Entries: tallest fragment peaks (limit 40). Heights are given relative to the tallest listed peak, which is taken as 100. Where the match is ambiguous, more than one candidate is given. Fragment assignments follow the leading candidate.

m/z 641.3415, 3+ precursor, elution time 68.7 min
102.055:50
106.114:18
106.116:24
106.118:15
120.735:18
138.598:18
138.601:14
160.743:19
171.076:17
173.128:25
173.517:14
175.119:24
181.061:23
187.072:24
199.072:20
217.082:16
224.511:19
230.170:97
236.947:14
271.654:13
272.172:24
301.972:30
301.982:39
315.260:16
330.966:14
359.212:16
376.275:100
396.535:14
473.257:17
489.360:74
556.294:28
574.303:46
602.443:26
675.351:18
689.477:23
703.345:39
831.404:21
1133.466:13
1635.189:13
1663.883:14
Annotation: {"376.275": "y1", "489.360": "y2", "602.443": "y3", "689.477": "y4", "359.212": "b1", "473.257": "b2", "574.303": "b3", "703.345": "b4", "831.404": "b5", "556.294": "b3-H2O", "675.351": "a4", "102.055": "E immonium", "230.170": "tag ion"}
Peptide: [TMT6plex]-ENTEQSEGESLLK[TMT6plex]
P(correct): 0.99
Could also be: none in contention
Formula: C75[13C]8H138N18[15N]2O31; Calculated monoisotopic mass: 1921.0046 Da; Error: -1.0 ppm; Share of listed intensity explained: 52%; Bonds covered: 9 of 12; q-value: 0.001; Protein: DNA polymerase alpha catalytic subunit (PolA1, P26019); Protein positions: 1268-1280; Measured neutral mass: 1921.003 Da; Order not shown by the fragments: S6-E9

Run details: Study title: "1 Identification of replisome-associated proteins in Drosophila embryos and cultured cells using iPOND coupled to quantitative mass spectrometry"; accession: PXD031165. Derived from Drosophila melanogaster. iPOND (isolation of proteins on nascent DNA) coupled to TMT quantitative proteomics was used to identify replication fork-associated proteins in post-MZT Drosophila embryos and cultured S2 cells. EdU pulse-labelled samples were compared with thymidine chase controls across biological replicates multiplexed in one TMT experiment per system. Sample details: material: whole embryos; time: 3-5 h after egg laying (post-MZT); extract: iPOND streptavidin pull-down of EdU-labelled nascent chromatin; multiplexed conditions: EdU pulse and thymidine chase replicates. Proteins were subjected to digestion with trypsin. The fragments were produced by HCD.